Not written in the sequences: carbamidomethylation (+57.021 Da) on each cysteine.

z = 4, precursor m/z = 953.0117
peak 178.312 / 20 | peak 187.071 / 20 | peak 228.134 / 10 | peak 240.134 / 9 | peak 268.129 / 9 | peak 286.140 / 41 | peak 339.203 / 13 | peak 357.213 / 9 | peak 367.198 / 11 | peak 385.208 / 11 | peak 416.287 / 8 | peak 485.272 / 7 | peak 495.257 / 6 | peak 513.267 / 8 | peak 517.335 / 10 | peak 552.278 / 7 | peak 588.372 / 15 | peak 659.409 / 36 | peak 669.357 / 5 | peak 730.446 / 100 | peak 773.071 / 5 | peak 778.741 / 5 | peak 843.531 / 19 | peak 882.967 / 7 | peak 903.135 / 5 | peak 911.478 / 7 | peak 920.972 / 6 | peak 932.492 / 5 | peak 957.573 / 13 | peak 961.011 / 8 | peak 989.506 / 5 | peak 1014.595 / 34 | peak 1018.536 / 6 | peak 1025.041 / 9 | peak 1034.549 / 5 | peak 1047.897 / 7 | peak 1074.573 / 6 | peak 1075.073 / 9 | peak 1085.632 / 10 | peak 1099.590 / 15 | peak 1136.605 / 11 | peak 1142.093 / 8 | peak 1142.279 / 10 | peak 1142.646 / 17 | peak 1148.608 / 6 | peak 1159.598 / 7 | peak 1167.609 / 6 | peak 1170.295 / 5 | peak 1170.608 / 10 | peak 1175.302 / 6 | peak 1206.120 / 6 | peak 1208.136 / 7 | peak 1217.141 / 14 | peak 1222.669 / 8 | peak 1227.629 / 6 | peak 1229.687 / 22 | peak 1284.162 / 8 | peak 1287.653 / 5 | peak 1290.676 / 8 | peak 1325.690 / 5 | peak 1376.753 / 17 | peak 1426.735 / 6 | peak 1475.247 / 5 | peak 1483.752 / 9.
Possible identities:
#1 EGVVQGVASVAEKTKEQASHLGGAVFSGAGNIAAATGLVK (99%)
Modified residues: none; Calculated monoisotopic mass: 3808.0119 Da; Error: +1.5 ppm; Bonds covered: 19 of 39; From protein: Beta-synuclein (SNCB, Q16143); Position in protein: 46-85; Species: Homo sapiens; Precursor neutral mass: 3808.018 Da; Stretches of unproven order: E1-G2, G6-V7, A8-L21, G22-A24, G37-K40
Ions assigned: b2 187.071 | int VQ 228.134 | b3-18 268.129 | b3 286.140 | y8-17^2 357.213 | b4-18 367.198 | b4 385.208 | y4 416.287 | a5 485.272 | b5-18 495.257 | b5 513.267 | y5 517.335 | b6-18 552.278 | y6 588.372 | y7 659.409 | b7 669.357 | y8 730.446 | b24^3 778.741 | y9 843.531 | y10 957.573 | b31^3 989.506 | y11 1014.595 | b21^2 1075.073 | y12 1085.632 | y35^3 1099.590 | y36^3 1142.279 | y13 1142.646 | b24^2 1167.609 | y37^3 1175.302 | b25-18^2 1208.136 | b25^2 1217.141 | y14 1229.687 | b26^2 1290.676 | b27-17^2 1325.690 | y15 1376.753 | b30^2 1426.735 | b31-17^2 1475.247 | b31^2 1483.752

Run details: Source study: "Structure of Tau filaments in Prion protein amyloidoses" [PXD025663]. Sample organism: Homo sapiens. Sample conditions: material: frontal cortex; clinical group: Alzheimer disease; extract: sarkosyl-insoluble Tau fraction. Digestion enzyme: trypsin. The measurements used Orbitrap Fusion Lumos as the mass spectrometer and HCD for fragmentation.